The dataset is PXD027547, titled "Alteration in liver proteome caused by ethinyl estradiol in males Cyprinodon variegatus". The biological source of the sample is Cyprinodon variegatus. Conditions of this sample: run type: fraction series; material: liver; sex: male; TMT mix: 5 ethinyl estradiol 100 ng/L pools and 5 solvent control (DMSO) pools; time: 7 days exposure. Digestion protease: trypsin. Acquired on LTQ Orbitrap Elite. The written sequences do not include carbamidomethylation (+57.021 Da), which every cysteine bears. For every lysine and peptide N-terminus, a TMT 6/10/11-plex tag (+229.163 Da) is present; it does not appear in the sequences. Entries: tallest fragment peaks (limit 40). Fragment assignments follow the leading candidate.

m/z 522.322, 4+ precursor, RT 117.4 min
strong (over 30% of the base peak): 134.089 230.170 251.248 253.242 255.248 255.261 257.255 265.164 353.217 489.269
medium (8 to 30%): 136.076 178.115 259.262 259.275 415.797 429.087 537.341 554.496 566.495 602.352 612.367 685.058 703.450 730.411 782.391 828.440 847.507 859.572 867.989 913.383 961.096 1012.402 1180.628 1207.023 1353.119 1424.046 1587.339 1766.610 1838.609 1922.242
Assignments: 415.797 y3++; 537.341 y5++; 489.269 b2+; 602.352 b3+; 730.411 b4+; 230.170 whole tag
Shortlist:
1. VCIQAVLQDKPK: 0.90
Mods: only the fixed ones
Elemental formula: C85[13C]12H167N20[15N]3O24S
Monoisotopic mass: 2085.2589 Da
Share of listed intensity explained: 15%
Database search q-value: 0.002
From protein: Transmembrane protein 214 (A0A3Q2DH80)
Location: 211-222
Measured neutral mass: 2085.259 Da